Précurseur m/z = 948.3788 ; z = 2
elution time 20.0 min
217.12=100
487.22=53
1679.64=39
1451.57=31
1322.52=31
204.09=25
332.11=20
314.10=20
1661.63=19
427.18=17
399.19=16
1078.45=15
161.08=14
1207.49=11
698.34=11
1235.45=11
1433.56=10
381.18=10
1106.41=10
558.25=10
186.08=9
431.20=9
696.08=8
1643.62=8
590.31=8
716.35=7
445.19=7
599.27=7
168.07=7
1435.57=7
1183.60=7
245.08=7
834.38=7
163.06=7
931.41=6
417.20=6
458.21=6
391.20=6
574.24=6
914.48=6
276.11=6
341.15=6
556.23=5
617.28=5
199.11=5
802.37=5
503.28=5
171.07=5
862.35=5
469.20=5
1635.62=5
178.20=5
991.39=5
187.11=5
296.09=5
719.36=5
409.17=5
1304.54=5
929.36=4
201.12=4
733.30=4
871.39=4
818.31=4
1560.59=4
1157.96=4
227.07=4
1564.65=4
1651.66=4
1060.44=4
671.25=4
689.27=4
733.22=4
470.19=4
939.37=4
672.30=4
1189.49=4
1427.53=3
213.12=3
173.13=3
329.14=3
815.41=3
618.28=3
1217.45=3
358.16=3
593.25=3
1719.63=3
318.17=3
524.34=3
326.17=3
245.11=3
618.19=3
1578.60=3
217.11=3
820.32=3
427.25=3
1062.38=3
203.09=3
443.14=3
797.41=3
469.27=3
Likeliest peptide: EDSIEDEEDDESKGTPT, 99%
PTMs: none
Chemical formula: C74H114N18O40
Bonds covered: 12 of 16
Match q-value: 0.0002
Protein's organism: Physcomitrium patens
Fragment assignments: y2 +PT at 217.12; y3 +T at 318.17; y5 +KG at 503.28; y6 +S at 590.31; y7 +E at 719.36; y8 +D at 834.38; y10 +ED at 1078.45; y11 +E at 1207.49; y12 +D at 1322.52; y13 +E at 1451.57; y14 +I at 1564.65; b2 +ED at 245.08; b3 +S at 332.11; b4 +I at 445.19; b5 +E at 574.24; b6 +D at 689.27; b7 +E at 818.31; b9 +ED at 1062.38; b14 at 1578.60; b15 +T at 1679.64; y2-H2O at 199.11; y10-H2O at 1060.44; y11-H2O at 1189.49; y13-H2O at 1433.56; b2-H2O at 227.07; b3-H2O at 314.10; b4-H2O at 427.18; b5-H2O at 556.23; b6-H2O at 671.25; b14-H2O at 1560.59; b15-H2O at 1661.63; a4 at 417.20; precursor-H2O^2 at 939.37; internal SI-CO at 173.13; internal SI at 201.12; internal IED at 358.16

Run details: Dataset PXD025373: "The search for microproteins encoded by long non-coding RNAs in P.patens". The sample derives from Physcomitrium patens. The sample: material: gametophore; extract: endogenous peptides. The peptides were measured without protease digestion. Fragment spectra were generated by HCD and measured on Q Exactive HF.